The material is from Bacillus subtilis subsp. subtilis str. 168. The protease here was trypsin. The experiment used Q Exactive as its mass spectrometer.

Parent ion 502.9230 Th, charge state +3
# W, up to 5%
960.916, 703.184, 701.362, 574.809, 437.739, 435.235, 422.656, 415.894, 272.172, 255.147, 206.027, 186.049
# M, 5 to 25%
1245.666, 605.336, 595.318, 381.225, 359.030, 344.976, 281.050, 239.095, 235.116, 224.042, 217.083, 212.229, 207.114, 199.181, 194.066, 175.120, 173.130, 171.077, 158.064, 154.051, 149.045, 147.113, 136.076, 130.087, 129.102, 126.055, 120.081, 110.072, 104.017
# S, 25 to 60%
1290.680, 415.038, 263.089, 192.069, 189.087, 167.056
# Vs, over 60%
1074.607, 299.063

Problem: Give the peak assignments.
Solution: y(1)+ +R = 175.120, y(2)+ +P = 272.172, y(3)+ +Y = 435.235, y(5)+ +GI = 605.336, y(9)+ = 1074.607, y(10)++ +D = 595.318, y(11)+ +T = 1290.680, b(2)+ +SE = 217.083, y(2)-NH3+ = 255.147, y(12)-H2O++ = 701.362, a(2)+ = 189.087, imm Y = 136.076

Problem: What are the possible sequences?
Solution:
  SETDARELGIYPR (0.99)

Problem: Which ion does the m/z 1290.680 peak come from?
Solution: m/z 1290.680 is y(11)+: the last 11 residues (TDARELGIYPR), charge 1+.

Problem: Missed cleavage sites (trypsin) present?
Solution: 1 missed: after R6.

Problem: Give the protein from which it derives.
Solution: Transcription termination/antitermination protein NusA (nusA, P32727), residues 339 to 351.

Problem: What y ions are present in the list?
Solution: y1, y2, y3, y5, y9, y10 and y11.